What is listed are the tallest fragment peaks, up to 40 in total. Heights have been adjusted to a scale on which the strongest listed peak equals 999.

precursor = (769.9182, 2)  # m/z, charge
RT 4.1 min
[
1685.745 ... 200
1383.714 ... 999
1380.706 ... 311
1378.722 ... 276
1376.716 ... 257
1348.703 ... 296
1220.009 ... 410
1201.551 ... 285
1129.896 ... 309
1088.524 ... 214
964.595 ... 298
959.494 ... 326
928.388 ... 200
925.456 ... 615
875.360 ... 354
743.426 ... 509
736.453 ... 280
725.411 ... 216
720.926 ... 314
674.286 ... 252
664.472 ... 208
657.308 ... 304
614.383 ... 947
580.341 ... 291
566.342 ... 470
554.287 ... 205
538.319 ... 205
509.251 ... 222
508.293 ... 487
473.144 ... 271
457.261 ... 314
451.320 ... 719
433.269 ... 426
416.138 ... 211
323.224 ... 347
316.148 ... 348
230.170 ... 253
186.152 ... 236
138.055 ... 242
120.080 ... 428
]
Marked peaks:
y1+ +K[TMTpro]: 451.32
y2+ +Y: 614.38
y3+ +E: 743.43
y5+ +SE: 959.49
b2+ +[TMTpro]-GA: 433.27
b3+ +F: 580.34
b6+ +SEE: 925.46
b7+ +Y: 1088.52
y3-H2O+: 725.41
immonium F: 120.08
Peptide: [TMTpro]-GAFSEEYK[TMTpro]
Conf.: 99%
Intensity explained: 33%
Bonds covered: 5 of 7
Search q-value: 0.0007
Source protein: 2',3'-cyclic-nucleotide 3'-phosphodiesterase (CNP, P09543)
Residues: 94-101
Organism: Homo sapiens

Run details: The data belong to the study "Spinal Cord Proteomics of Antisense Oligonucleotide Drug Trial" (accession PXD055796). The origin of the sample is Homo sapiens. Digestion: trypsin. The peptide ions were fragmented by HCD; the mass spectrometer was Orbitrap Astral.